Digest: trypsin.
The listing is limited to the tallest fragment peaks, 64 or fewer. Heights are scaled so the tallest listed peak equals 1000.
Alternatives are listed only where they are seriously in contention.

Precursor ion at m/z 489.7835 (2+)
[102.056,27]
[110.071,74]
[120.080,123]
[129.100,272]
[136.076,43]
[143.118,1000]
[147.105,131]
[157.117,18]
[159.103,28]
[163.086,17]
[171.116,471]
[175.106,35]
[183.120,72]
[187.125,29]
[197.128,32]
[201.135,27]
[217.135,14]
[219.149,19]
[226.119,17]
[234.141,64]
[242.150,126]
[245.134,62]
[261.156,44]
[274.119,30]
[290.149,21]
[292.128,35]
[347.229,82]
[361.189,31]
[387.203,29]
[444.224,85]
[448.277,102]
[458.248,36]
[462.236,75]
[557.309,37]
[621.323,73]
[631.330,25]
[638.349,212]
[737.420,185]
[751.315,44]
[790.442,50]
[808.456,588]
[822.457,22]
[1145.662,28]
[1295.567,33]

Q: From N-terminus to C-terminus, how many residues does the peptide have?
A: Number of residues: 9.

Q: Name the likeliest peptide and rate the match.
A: AVAVW[Trp->Kynurenin]TLSK
Match confidence: 0.90

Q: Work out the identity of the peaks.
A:
143.118  a2
242.150  b3
274.119  internal W[Trp->Kynurenin]T-H2O
290.149  internal VW[Trp->Kynurenin]
292.128  internal W[Trp->Kynurenin]T
347.229  y3
361.189  internal AVW[Trp->Kynurenin]
448.277  y4
462.236  internal AVW[Trp->Kynurenin]T
621.323  y5-NH3
638.349  y5
737.420  y6
790.442  y7-H2O
808.456  y7